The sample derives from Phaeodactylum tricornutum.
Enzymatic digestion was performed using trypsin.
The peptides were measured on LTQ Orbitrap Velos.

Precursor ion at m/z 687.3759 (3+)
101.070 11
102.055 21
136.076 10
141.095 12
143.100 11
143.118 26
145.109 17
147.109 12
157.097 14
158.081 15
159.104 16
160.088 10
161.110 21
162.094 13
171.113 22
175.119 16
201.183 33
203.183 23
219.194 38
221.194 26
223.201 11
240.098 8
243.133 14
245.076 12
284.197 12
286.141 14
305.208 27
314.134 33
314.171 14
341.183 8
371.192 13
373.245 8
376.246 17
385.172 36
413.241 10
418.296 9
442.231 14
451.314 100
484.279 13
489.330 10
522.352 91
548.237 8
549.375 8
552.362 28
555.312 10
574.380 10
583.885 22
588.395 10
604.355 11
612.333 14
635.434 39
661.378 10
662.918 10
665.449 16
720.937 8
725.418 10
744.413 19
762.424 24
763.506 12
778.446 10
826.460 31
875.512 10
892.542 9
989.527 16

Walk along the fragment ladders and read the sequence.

Neutral precursor mass: 2059.106 Da, from m/z 687.3759 at charge 3+.

y series, C-terminal end first, starting from the mass of water plus a proton (19.018):
y1 451.314: +432.296 = K(+304.21)
y2 522.352: +71.038 = A
y3 635.434: +113.082 = L/I
y4 763.506: +128.072 = Q
y5 892.542: +129.036 = E
MH+ minus the last y ion: 1167.57 = a gap, not read here

b-ion ladder, read starting at the N-terminus, from a single proton (1.007):
b2 171.113: +170.106 = possibly A + V, or G + L/I
b3 284.197: +113.084 = L/I
b4 413.241: +129.044 = E
b5 484.279: +71.038 = A
b6 555.312: +71.033 = A
b7 612.333: +57.021 = G
b8 725.418: +113.085 = L/I

The complement of y 892.542 lies 443.16 from b 725.418: a gap, not read here

These steps get as far as (170.106 Da)LEAAGL(443.16 Da)EQLAK[+304.2054], leaving the gaps open. L stands for leucine or isoleucine, which have the same mass.

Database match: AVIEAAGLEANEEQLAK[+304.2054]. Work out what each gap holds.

AV weighs 170.106, for the gap of 170.106.
EANE weighs 443.165, for the gap of 443.16.
The peptide's calculated mass is 2059.110 Da.

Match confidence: 99%
Peak assignments: 101.070 -> imm Q, 102.055 -> imm E, 143.118 -> a2, 171.113 -> b2, 284.197 -> b3, 314.171 -> int IEA, 371.192 -> int EQL, 413.241 -> b4, 442.231 -> int EQLA, 451.314 -> y1, 484.279 -> b5, 522.352 -> y2, 555.312 -> b6, 612.333 -> b7, 635.434 -> y3, 725.418 -> b8, 744.413 -> y11-H2O 2+, 763.506 -> y4, 875.512 -> y5-NH3, 892.542 -> y5